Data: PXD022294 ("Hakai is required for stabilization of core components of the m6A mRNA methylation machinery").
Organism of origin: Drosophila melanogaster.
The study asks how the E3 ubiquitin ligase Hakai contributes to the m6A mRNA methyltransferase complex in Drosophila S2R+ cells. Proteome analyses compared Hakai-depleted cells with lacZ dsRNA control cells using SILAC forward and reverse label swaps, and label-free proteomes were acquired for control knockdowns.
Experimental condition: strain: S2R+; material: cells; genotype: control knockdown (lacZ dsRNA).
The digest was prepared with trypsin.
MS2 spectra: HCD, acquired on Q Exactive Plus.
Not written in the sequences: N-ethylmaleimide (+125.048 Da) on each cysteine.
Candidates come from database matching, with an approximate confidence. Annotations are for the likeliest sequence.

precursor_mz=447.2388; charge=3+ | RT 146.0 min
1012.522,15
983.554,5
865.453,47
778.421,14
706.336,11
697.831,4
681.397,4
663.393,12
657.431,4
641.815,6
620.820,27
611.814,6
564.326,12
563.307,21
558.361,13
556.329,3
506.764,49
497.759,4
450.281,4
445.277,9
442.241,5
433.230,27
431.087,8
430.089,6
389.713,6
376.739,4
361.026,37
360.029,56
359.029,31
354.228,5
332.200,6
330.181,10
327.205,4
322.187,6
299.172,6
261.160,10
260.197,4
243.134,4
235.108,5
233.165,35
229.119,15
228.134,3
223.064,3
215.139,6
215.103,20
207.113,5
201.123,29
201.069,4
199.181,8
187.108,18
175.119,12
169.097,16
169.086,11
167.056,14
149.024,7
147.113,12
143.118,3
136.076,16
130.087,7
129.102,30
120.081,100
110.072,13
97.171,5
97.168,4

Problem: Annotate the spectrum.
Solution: 175.119 y1 | 322.187 y2 | 450.281 y3 | 564.326 y4 | 663.393 y5 | 332.200 y5(2+) | 778.421 y6 | 389.713 y6(2+) | 865.453 y7 | 433.230 y7(2+) | 1012.522 y8 | 506.764 y8(2+) | 563.307 y9(2+) | 620.820 y10(2+) | 215.103 b2 | 497.759 y8-H2O(2+) | 611.814 y10-H2O(2+) | 187.108 a2 | 201.123 internal DL-CO | 207.113 internal FS-CO | 229.119 internal DL | 233.165 internal LF-CO | 235.108 internal FS | 261.160 internal LF | 120.081 imm(F)

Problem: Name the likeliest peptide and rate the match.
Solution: VDLFSDVNKFR - very high

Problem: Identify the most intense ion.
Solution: m/z 120.081 is identified as imm(F), representing the immonium ion of phenylalanine.